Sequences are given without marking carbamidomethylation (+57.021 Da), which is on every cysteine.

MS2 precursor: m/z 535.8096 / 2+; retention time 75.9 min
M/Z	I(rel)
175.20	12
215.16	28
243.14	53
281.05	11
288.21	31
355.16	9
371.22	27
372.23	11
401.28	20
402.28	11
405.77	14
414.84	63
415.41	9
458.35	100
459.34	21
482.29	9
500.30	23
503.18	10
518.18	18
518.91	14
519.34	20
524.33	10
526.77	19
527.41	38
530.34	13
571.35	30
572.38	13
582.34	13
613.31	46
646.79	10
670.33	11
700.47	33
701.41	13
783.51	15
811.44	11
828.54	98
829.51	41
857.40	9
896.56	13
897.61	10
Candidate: LEQELGLLR
Confidence: very strong
Lower-ranked matches: nothing close
Mods: none; Error: -7.9 ppm; Bonds covered: 7 of 8; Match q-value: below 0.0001; Source protein: CCR4-NOT transcription complex subunit 11 (AB1Y20_019460, A0AB34JSM8); Protein positions: 188-196; Organism: Prymnesium parvum; Order not shown by the fragments: L1-E2
Annotated peaks: 175.20 is y1+, 215.16 is a2+, 243.14 is b2+, 288.21 is y2+, 371.22 is b3+, 401.28 is y3+, 414.84 is y7++, 458.35 is y4+, 459.34 is y4+ M+1, 482.29 is b4-H2O+, 500.30 is b4+, 526.77 is parent-H2O++, 571.35 is y5+, 572.38 is y5+ M+1, 613.31 is b5+, 670.33 is b6+, 700.47 is y6+, 701.41 is y6+ M+1, 783.51 is b7+, 828.54 is y7+, 829.51 is y7+ M+1, 896.56 is b8+

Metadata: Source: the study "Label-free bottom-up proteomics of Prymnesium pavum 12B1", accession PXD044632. Organism(s): Prymnesium parvum. Sample conditions: strain: 12B1; material: lyophilized cell pellet; extract: tryptic peptides (urea/SDS lysate). Proteins were subjected to digestion with trypsin. Mass spectrometer Orbitrap Fusion, fragmentation CID. The fragment scans are low resolution (about ±0.5 m/z).